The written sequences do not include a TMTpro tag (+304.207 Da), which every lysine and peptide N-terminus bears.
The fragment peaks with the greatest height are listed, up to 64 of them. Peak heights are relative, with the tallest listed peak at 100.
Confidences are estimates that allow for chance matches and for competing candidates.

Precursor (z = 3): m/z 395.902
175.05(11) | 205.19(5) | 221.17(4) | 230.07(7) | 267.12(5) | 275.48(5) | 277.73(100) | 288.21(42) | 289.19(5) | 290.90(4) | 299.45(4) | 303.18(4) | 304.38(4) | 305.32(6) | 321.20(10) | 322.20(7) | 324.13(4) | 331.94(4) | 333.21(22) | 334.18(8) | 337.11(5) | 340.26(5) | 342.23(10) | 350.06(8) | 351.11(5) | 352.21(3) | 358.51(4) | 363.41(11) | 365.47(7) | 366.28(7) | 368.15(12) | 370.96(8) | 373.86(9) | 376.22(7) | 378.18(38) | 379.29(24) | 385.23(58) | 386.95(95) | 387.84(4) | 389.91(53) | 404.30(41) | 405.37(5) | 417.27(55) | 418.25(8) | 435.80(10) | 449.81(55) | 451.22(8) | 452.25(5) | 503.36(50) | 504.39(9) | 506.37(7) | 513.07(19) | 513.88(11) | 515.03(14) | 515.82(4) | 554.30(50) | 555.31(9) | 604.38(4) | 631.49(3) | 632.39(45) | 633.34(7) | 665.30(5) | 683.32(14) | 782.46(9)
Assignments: 175.05 y1+ +R, 288.21 y2+ +I, 417.27 y3+ +E, 554.30 y4+ +H, 277.73 y4++, 683.32 y5+ +E, 342.23 y5++, 782.46 y6+ +V, 404.30 b1+ +V, 503.36 b2+ +V, 632.39 b3+ +E, 385.23 b4++ +H, 449.81 b5++ +E, 506.37 b6++ +I, 665.30 y5-H2O+, 333.21 y5-H2O++, 604.38 a3+, 389.91 parent-H2O+++, 405.37 b1+ 13C, 418.25 y3+ 13C, 504.39 b2+ 13C, 555.31 y4+ 13C, 633.34 b3+ 13C
Putative peptide: VVEHEIR
Assignment confidence: 99%
Competing matches: none
Elemental formula: C46[13C]7H89N13[15N]2O15; Theoretical neutral mass: 1184.6838 Da; Share of listed intensity explained: 62%; Organism: Drosophila melanogaster; Measured neutral mass: 1184.684 Da; Order not shown by the fragments: none

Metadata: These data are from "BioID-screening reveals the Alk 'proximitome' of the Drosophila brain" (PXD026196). Organism: Drosophila melanogaster. Sample conditions: material: larval brain; extract: streptavidin pull-down of biotinylated proteins. The digestion used trypsin. Instrument: Orbitrap Fusion Lumos (fragmentation by CID). MS2 resolution: low (0.5 m/z tolerance).